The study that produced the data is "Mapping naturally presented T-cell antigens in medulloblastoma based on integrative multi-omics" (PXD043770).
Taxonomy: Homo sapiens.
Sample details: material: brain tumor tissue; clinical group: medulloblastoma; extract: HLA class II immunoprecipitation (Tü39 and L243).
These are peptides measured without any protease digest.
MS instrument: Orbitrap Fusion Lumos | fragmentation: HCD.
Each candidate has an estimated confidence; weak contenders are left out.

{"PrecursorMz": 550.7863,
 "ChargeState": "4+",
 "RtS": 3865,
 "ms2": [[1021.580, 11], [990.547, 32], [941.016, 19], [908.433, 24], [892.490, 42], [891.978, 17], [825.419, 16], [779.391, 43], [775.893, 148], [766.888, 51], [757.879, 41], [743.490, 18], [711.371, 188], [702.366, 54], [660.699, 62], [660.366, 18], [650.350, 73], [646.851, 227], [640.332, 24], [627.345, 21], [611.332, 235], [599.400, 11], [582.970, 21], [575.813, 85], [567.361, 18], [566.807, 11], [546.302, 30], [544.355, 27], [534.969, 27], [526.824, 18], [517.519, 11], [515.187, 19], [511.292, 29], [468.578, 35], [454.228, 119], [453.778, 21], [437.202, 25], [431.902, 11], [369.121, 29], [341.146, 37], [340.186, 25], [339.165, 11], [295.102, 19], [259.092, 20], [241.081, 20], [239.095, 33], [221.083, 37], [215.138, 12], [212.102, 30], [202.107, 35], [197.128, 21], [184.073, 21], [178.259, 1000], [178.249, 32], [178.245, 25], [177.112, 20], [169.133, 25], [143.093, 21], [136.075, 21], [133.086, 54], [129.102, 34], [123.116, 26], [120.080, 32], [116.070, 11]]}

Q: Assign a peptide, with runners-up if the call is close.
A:
  NPELPVEEAAEDYAKKLRQ, firm

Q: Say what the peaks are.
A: 136.075 [immonium Y] | 169.133 [internal PV-CO] | 197.128 [internal PV] | 212.102 [b2] | 241.081 [internal EE-H2O] | 259.092 [internal EE] | 340.186 [internal PEL] | 341.146 [b3] | 437.202 [b4-NH3] | 453.778 [y7²⁺] | 454.228 [b4] | 511.292 [y8²⁺] | 544.355 [y4] | 566.807 [y9-H2O²⁺] | 575.813 [y9²⁺] | 582.970 [y15³⁺] | 611.332 [y10²⁺] | 646.851 [y11²⁺] | 650.350 [b6] | 702.366 [y12-H2O²⁺] | 711.371 [y12²⁺] | 743.490 [y6] | 766.888 [y13-H2O²⁺] | 775.893 [y13²⁺] | 779.391 [b7] | 825.419 [y14²⁺] | 908.433 [b8] | 1021.580 [y8]

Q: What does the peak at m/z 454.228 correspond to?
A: The ion b4 accounts for m/z 454.228: the first 4 residues (NPEL), charge 1+.

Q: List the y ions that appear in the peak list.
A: y4, y6, y7, y8, y9, y10, y11, y12, y13, y14 and y15.

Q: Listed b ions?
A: b2, b3, b4, b6, b7 and b8.

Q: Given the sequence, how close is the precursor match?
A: Using the theoretical m/z of 550.7866, one obtains an error of -0.5 ppm.